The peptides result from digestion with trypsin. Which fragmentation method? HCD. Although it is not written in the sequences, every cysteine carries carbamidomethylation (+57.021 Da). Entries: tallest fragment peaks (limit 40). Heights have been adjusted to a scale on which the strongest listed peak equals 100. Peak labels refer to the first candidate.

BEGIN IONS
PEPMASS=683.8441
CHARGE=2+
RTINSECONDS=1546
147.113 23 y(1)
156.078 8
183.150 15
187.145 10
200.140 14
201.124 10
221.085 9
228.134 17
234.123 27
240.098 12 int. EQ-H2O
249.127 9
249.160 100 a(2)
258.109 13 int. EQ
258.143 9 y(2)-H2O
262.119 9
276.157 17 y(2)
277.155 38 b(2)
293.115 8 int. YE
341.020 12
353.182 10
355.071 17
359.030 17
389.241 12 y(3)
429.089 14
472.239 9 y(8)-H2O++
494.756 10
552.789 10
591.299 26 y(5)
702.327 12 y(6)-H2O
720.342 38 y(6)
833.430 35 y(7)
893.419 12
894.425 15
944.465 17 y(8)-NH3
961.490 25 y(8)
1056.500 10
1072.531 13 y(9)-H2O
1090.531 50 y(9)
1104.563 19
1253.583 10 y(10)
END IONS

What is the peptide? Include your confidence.
LYEQIESDIEK - very high, 99%

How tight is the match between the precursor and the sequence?
With a calculated m/z of 683.8405, the error comes to +5.3 ppm.

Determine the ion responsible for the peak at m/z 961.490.
m/z 961.490 is y(8): the last 8 residues (QIESDIEK), charge 1+.

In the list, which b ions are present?
b2.